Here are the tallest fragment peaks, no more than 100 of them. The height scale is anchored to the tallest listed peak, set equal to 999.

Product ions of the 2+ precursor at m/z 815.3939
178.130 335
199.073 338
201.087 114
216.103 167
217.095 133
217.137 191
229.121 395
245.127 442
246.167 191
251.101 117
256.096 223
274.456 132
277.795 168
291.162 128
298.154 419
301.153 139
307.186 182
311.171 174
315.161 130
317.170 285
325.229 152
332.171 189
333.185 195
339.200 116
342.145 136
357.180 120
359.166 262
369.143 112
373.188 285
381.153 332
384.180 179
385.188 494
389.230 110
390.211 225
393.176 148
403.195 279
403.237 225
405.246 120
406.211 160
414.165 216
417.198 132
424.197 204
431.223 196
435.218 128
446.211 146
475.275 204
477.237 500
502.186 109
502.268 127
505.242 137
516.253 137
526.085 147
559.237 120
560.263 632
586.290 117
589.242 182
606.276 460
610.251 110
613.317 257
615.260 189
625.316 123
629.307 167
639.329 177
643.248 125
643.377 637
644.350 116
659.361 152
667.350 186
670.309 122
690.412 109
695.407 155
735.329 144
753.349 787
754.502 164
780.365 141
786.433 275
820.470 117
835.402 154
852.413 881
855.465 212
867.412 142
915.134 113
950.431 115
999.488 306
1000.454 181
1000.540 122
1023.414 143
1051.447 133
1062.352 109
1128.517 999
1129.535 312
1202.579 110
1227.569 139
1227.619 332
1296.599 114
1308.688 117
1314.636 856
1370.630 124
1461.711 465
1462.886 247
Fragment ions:
| m/z | ion |
|---|---|
| 333.185 | y3 |
| 390.211 | y4 |
| 477.237 | y5 |
| 606.276 | y6 |
| 753.349 | y7 |
| 852.413 | y8 |
| 999.488 | y9 |
| 1128.517 | y10 |
| 1227.619 | y11 |
| 1314.636 | y12 |
| 1461.711 | y13 |
| 403.195 | b4 |
| 502.268 | b5 |
| 373.188 | y4-NH3 |
| 735.329 | y7-H2O |
| 835.402 | y8-NH3 |
| 1296.599 | y12-H2O |
| 298.154 | b3-H2O |
| 385.188 | b4-H2O |
| 431.223 | PFSV internal |
Match: APFSVEFVFESGSAR
Confidence: high, 99%
PTMs: none | Error: -6.3 ppm | Explained intensity: 36% | From protein: Mannosyl-oligosaccharide glucosidase (Mogs, O88941) | Residues: 325-339

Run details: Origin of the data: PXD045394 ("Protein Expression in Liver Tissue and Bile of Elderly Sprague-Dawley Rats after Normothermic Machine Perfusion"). Species of origin: Rattus norvegicus. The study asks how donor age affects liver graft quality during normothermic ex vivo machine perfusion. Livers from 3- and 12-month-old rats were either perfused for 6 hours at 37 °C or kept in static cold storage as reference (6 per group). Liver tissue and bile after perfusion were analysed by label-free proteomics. Sample conditions: strain: Sprague-Dawley; material: liver tissue. Proteolytic enzyme: trypsin. MS instrument: impact II.